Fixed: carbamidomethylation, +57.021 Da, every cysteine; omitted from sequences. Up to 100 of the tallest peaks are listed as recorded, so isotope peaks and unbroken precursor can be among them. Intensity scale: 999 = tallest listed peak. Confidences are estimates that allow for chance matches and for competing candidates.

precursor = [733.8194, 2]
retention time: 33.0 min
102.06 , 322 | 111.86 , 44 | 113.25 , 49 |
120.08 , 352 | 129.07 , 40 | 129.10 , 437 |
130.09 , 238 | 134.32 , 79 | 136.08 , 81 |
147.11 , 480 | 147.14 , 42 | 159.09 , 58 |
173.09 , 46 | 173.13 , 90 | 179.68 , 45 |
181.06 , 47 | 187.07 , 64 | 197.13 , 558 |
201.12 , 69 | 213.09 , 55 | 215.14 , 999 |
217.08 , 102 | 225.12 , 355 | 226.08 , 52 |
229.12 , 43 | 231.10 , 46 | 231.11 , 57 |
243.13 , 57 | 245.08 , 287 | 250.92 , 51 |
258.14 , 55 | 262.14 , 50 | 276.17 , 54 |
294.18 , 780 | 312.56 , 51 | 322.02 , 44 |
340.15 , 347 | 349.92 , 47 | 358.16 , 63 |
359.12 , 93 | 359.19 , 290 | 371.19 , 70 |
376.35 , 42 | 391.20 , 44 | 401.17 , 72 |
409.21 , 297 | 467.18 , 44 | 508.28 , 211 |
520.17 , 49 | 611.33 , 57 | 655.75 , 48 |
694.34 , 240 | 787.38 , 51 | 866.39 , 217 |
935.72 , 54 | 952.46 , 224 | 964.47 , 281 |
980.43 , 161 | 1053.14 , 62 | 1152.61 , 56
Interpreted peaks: 147.11: y1 +K; 294.18: y2 +F; 409.21: y3 +D; 508.28: y4 +V; 694.34: y6 +GE; 866.39: y8 +GD; 980.43: y9 +N; 243.13: b2 +EL; 358.16: b3 +D; 129.10: y1-H2O; 130.09: y1-NH3; 276.17: y2-H2O; 391.20: y3-H2O; 225.12: b2-H2O; 340.15: b3-H2O; 102.06: a1; 215.14: a2; 187.07: internal-GE; 201.12: internal-LD-CO; 217.08: internal-DE-CO; 229.12: internal-LD; 245.08: internal-DE; 359.12: internal-DEN; 401.17: internal-DGEV; 120.08: imm(F)
Ranking:
1. ELDENGDGEVDFK (confident, 99%)
Monoisotopic mass: 1465.6209 Da; Precursor mass error: +2.3 ppm; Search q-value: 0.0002; Protein match: Protein S100-A1 (S100a1, P56565); Location: 61-73; Neutral mass: 1465.624 Da

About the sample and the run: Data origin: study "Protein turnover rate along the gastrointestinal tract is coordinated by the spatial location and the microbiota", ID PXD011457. Organism(s): Mus musculus. The study measures protein turnover and expression of intestinal epithelial cell proteins in mice by in vivo stable isotope labelling over time. Five intestinal segments are compared, and germ-free mice are compared with conventionally raised mice. Recorded for this sample: fraction: SAX fraction pH 3. Proteins were digested with trypsin. Peptides were fragmented with HCD.